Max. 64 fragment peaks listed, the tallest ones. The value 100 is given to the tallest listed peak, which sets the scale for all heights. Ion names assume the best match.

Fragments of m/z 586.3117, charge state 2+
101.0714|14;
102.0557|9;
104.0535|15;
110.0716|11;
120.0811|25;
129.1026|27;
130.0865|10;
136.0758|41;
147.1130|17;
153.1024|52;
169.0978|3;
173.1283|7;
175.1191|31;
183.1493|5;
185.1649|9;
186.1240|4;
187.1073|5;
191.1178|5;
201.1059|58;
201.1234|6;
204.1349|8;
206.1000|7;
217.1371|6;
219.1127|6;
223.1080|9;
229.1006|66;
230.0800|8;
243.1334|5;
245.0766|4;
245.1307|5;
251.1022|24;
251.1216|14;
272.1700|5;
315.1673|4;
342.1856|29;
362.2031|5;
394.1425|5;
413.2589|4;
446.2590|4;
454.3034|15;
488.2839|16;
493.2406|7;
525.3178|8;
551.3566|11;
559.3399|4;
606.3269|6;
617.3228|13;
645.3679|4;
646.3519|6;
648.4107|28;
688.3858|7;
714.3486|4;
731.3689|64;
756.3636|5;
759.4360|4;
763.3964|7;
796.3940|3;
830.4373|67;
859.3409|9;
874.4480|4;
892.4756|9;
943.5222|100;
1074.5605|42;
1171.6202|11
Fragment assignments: 943.52 is y8, 830.44 is y7, 229.10 is b2, 731.37 is y6, 201.11 is a2, 1074.56 is y9, 175.12 is y1, 342.19 is b3, 488.28 is y4, 104.05 is Imm-M, 617.32 is y5, 1171.62 is prec, 102.06 is Imm-E, 217.14 is ML-CO internal, 243.13 is LE internal, 245.13 is ML internal, 714.35 is y6-NH3
First choice: PMLVNEALER (near certain)
PTMs: none; Elemental formula: C50H86N14O16S; Theoretical neutral mass: 1170.6067 Da; Precursor mass error: +1.8 ppm; Share of listed intensity explained: 53%; Cleavages seen: 7 of 9; Protein: Uncharacterized protein (Tb09.211.1150, Q38E40); Position in protein: 118-127; Species: Trypanosoma brucei

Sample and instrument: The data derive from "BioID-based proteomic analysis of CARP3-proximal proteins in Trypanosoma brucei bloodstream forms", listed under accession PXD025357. The sample was sourced from Trypanosoma brucei. The sample: material: cells; time: bloodstream form. Digestion protease: trypsin. For these measurements the instrument was Q Exactive. Fragment peaks have been charge-reduced to 1+ wherever their charge could be determined.